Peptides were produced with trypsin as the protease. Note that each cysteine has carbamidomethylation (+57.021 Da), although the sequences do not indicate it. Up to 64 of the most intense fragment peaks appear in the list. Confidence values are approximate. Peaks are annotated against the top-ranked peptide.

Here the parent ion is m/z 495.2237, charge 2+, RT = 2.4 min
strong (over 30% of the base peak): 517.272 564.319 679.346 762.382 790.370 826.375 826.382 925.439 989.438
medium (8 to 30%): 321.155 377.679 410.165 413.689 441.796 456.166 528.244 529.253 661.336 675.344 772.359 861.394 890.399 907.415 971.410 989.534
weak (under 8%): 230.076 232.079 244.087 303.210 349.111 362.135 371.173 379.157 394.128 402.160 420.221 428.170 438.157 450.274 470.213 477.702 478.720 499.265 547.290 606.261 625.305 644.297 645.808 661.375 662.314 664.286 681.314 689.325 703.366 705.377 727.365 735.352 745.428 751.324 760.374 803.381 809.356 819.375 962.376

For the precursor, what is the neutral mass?
That works out to 988.433 Da: (m/z − 1.00728) × 2.

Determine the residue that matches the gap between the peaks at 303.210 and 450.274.
The peaks are 147.064 apart, matching phenylalanine (F) with residue mass 147.068.

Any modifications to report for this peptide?
Affirmative: oxidation on M2.

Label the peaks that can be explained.
303.210 = y_2 +KR, 450.274 = y_3 +F, 564.319 = y_4 +N, 679.346 = y_5 +D, 826.382 = y_6 +M[Oxidation], 413.689 = y_6(2+), 547.290 = y_4-NH3, 661.336 = y_5-H2O, 662.314 = y_5-NH3, 762.382 = y_6-CH4SO, 809.356 = y_6-NH3, 989.438 = prec

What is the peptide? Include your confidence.
YM[Oxidation]DNFKR (high)

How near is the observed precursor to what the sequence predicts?
Error in ppm: -10.9 (calculated m/z 495.2291).

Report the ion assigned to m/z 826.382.
m/z 826.382 is y_6: the last 6 residues (MDNFKR), charge 1+.

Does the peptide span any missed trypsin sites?
Cleavage was missed after K6, for a total of 1.